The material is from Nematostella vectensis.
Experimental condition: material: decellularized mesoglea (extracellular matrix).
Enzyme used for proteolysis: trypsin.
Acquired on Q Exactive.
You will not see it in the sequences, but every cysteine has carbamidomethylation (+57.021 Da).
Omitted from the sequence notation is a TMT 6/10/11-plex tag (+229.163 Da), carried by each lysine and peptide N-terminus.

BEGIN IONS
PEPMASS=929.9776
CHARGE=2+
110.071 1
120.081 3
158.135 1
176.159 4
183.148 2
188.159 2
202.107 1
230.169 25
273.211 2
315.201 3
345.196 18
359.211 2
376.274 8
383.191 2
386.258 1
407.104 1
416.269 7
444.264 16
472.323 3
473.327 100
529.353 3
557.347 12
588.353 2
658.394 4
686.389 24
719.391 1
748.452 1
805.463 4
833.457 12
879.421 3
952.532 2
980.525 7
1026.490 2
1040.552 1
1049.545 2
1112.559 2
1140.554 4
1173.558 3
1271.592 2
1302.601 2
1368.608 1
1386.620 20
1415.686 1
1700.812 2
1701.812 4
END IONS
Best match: DVLEFFCMDPK [0.99]
Formula: C79[13C]8H133N15[15N]2O23S2
Calculated mass: 1857.9411 Da
Mass error: -0.2 ppm
Matched intensity: 89%
Bonds covered: 10 of 10
Measured neutral mass: 1857.941 Da
Fragment ions:
473.327 y2
230.169 intact tag
686.389 b4
1386.620 b9
345.196 b1
444.264 b2
557.347 b3
833.457 b5
376.274 y1
416.269 a2
980.525 b6
1140.554 b7
658.394 a4
805.463 a5
120.081 imm(F)
1173.558 y7
879.421 y5
529.353 a3
952.532 a6
1026.490 y6
588.353 y3
1112.559 a7
1302.601 y8
1271.592 b8
719.391 y4
1415.686 y9
407.104 internal-CMD
1368.608 b9-H2O